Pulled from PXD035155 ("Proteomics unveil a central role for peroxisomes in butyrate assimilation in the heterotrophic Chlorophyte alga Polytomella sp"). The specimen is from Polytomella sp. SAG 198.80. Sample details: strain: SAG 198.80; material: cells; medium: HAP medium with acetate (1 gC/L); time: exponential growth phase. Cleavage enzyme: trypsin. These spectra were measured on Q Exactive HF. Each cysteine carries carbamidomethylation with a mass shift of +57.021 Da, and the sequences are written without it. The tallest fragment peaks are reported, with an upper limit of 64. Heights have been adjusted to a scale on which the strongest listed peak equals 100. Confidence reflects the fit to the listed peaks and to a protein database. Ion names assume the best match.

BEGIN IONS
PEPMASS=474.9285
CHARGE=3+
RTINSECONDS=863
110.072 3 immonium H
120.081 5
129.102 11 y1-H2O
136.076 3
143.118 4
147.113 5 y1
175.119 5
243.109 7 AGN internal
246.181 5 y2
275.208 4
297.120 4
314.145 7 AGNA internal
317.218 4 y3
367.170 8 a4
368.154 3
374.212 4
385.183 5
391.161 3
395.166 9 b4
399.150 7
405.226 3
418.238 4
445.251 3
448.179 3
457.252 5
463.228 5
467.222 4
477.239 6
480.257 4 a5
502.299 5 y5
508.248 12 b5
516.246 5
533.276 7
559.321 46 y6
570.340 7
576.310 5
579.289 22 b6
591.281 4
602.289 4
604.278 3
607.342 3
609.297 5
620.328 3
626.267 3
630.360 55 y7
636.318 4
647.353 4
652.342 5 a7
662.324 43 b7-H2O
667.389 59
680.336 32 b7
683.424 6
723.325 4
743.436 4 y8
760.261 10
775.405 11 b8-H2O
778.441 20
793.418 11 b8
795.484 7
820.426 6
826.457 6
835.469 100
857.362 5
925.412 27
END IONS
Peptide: GEAHLATLAGNAAVK
Certainty: 99%
Modified residues: none | Molecular formula: C61H103N19O20 | Monoisotopic mass: 1421.7627 Da | Mass error: +0.7 ppm | Share of listed intensity explained: 44% | Residues whose order the peaks leave open: G1-H4, N11-A12